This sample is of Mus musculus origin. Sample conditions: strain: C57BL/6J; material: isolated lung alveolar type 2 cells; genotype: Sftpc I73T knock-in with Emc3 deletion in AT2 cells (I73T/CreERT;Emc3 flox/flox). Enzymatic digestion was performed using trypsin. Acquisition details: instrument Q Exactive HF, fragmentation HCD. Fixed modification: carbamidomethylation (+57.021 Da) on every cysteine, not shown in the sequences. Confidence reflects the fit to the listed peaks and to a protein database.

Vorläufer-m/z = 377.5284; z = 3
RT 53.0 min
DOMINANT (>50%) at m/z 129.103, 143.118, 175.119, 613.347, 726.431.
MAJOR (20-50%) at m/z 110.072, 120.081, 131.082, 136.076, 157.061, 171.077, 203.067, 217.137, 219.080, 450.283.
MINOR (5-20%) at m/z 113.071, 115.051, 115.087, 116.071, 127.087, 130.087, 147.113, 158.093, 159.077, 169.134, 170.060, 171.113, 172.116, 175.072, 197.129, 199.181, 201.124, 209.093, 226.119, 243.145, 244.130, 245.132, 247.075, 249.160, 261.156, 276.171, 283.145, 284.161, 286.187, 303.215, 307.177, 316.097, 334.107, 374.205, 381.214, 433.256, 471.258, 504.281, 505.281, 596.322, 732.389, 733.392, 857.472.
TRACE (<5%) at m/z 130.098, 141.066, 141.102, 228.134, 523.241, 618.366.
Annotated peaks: y1 +R = 175.119; y2 +K = 303.215; y3 +F = 450.283; y4 +Y = 613.347; y4++ = 307.177; y5 +L = 726.431; y6 +M = 857.472; b2 +AS = 159.077; y1-NH3 = 158.093; y2-NH3 = 286.187; y3-NH3 = 433.256; y4-NH3 = 596.322; b2-H2O = 141.066; a2 = 131.082; internal SD-CO = 175.072; internal SD = 203.067; internal ML-CO = 217.137; internal DM-CO = 219.080; internal ML = 245.132; internal DM = 247.075; internal FK = 276.171; internal SDM-H2O = 316.097; internal SDM = 334.107; F immonium = 120.081; Y immonium = 136.076
Sequence: ASDMLYFKR
Confidence in the match: very strong, 99%
Chemical formula: C51H79N13O14S
Calculated mass: 1129.5590 Da
Bonds covered: 7 of 8
Protein match: Huntingtin-interacting protein 1-related protein (Hip1r, Q9JKY5)
Position in protein: 267-275
Organism: Mus musculus